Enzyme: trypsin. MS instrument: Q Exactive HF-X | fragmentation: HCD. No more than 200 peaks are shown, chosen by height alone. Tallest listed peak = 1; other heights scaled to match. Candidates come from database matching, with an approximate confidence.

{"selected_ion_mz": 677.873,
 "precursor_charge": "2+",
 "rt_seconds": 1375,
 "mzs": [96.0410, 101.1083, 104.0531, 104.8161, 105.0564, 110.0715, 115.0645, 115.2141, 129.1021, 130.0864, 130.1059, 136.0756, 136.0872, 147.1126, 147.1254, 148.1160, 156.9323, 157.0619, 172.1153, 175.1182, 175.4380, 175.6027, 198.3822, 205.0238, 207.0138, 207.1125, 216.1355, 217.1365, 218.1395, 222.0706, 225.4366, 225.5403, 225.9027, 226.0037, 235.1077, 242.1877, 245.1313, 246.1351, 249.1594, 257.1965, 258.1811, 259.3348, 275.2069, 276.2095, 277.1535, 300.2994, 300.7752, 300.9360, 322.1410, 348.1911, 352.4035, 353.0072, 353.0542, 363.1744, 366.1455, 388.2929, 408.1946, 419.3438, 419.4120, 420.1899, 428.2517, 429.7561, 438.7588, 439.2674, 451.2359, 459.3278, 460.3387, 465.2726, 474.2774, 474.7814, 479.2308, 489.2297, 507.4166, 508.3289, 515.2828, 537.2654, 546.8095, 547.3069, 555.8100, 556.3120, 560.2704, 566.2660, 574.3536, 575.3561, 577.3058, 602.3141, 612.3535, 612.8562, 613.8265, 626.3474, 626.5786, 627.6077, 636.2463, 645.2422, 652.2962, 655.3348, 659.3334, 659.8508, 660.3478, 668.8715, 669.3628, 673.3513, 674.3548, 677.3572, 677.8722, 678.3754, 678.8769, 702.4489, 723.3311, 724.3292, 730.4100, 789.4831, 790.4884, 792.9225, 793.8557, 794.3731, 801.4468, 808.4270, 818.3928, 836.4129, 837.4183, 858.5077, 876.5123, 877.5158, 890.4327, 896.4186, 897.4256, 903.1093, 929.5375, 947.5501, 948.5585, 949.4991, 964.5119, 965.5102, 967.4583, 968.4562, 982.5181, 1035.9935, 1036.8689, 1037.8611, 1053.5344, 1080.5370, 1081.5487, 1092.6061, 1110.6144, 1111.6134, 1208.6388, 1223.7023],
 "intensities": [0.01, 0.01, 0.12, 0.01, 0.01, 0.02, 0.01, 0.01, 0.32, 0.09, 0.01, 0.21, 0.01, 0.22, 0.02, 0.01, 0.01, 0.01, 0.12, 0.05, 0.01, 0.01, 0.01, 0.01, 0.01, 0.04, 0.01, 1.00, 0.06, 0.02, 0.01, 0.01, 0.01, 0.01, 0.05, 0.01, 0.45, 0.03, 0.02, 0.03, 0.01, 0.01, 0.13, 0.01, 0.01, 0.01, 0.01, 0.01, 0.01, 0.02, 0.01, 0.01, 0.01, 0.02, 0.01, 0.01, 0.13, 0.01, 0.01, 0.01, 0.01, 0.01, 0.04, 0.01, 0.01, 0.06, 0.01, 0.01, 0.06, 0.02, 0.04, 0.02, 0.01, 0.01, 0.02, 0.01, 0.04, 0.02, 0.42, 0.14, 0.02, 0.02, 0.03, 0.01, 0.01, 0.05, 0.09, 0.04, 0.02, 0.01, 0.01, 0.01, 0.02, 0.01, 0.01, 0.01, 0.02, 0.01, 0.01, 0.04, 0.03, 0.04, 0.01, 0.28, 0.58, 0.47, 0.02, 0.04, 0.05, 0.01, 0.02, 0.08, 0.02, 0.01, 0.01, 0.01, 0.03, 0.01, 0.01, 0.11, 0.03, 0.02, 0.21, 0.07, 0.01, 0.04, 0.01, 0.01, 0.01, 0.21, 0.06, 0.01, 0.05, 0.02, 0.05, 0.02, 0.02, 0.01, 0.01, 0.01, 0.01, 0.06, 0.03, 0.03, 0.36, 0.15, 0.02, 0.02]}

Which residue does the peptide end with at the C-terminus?
That is lysine (K).

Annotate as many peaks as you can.
147.11: y1 +K, 275.21: y2 +K, 388.29: y3 +I, 459.33: y4 +A, 574.35: y5 +D, 702.45: y6 +K, 789.48: y7 +S, 876.51: y8 +S, 438.76: y8(2+), 947.55: y9 +A, 474.28: y9(2+), 1110.61: y10 +Y, 555.81: y10(2+), 1223.70: y11 +I, 612.35: y11(2+), 245.13: b2 +MI, 408.19: b3 +Y, 479.23: b4 +A, 566.27: b5 +S, 896.42: b8 +SKD, 967.46: b9 +A, 1080.54: b10 +I, 1208.64: b11 +K, 129.10: y1-18, 130.09: y1-17, 257.20: y2-18, 258.18: y2-17, 858.51: y8-18, 429.76: y8-18(2+), 929.54: y9-18, 465.27: y9-18(2+), 1092.61: y10-18, 546.81: y10-18(2+), 217.14: a2, 451.24: a4, 668.87: precursor-18(2+), 669.36: precursor-17(2+), 677.87: precursor(2+), 207.11: int YA-28, 216.14: int SK, 235.11: int YA, 242.19: int IK, 249.16: int IY-28, 277.15: int IY, 322.14: int YAS, 348.19: int IYA, 428.25: int KDAI, 101.11: imm K, 104.05: imm M, 136.08: imm Y, 105.06: imm M M+1, 130.11: y1-18 M+1, 148.12: y1 M+1, 218.14: a2 M+1, 246.14: b2 M+1, 276.21: y2 M+1, 474.78: y9(2+) M+1, 547.31: y10-18(2+) M+1, 556.31: y10(2+) M+1, 575.36: y5 M+1, 612.86: y11(2+) M+1, 678.38: precursor(2+) M+1, 678.88: precursor(2+) M+2, 790.49: y7 M+1, 877.52: y8 M+1, 897.43: b8 M+1, 948.56: y9 M+1, 968.46: b9 M+1, 1081.55: b10 M+1, 1111.61: y10 M+1

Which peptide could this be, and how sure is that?
MIYASSKDAIKK
Assignment confidence: 99%

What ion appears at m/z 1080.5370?
Ion: b10. m/z: 1080.5370. Corresponds to the first 10 residues (MIYASSKDAI), charge 1+.

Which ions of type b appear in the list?
b2, b3, b4, b5, b8, b9, b10 and b11.

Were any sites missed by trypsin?
2 in total, after K7 and K11.